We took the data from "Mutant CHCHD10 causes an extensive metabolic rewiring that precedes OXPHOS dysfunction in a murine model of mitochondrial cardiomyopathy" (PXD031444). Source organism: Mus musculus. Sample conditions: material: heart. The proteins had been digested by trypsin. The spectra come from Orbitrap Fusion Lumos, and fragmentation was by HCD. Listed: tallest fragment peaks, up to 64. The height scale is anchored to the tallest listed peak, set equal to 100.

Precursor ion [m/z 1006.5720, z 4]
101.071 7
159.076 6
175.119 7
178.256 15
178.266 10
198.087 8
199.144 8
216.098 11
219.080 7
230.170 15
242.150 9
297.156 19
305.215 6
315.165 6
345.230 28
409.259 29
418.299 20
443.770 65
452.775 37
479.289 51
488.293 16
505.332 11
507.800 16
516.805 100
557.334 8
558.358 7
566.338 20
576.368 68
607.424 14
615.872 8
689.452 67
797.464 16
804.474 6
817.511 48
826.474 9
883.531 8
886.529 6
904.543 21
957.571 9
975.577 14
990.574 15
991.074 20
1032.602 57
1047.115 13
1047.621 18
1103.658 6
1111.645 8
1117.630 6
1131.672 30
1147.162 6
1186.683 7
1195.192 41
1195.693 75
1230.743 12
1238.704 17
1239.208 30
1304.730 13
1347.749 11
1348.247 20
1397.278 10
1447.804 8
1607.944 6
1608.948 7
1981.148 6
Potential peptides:
- (tmtpro)-ISALQSAGVVVSMSPAQLGTTIYK(tmtpro)EFEK(tmtpro)R (prob. 0.99)
Mods: a TMTpro tag on the N-terminus, a TMTpro tag on K24 and a TMTpro tag on K28
Formula: C162[13C]21H303N39[15N]6O52S
Precursor error: -2.7 ppm
Explained intensity: 61%
Source protein: Succinate--CoA ligase [ADP/GDP-forming] subunit alpha, mitochondrial (Suclg1, Q9WUM5)
Organism: Mus musculus
Observed mass: 4022.259 Da
Order not shown by the fragments: S12-M13, P15-Q17, G19-I22, Y23-E25, F26-E27
Fragment matches:
- 101.071: Q immonium
- 159.076: int. SA
- 175.119: y(1)
- 198.087: int. QS-H2O
- 199.144: int. VV
- 216.098: int. QS
- 219.080: int. SM
- 242.150: int. LQ
- 297.156: int. PAQ
- 305.215: cleaved tag
- 315.165: int. SAGV
- 418.299: b(1)
- 505.332: b(2)
- 558.358: b(3)-H2O
- 576.368: b(3)
- 607.424: y(2)
- 689.452: b(4)
- 804.474: y(7)(2+)
- 817.511: b(5)
- 883.531: y(4)
- 886.529: b(6)-H2O
- 904.543: b(6)
- 957.571: b(7)-H2O
- 975.577: b(7)
- 990.574: y(11)(2+)
- 991.074: y(11)(2+) isotope
- 1032.602: b(8)
- 1047.115: y(12)(2+)
- 1047.621: y(12)(2+) isotope
- 1131.672: b(9)
- 1186.683: y(15)-NH3(2+)
- 1195.192: y(15)(2+)
- 1195.693: y(15)(2+) isotope
- 1230.743: b(10)
- 1238.704: y(16)(2+)
- 1239.208: y(16)(2+) isotope
- 1347.749: y(18)(2+)
- 1348.247: y(18)(2+) isotope
- 1397.278: y(19)(2+)
- 1607.944: y(7)
- 1608.948: y(7) isotope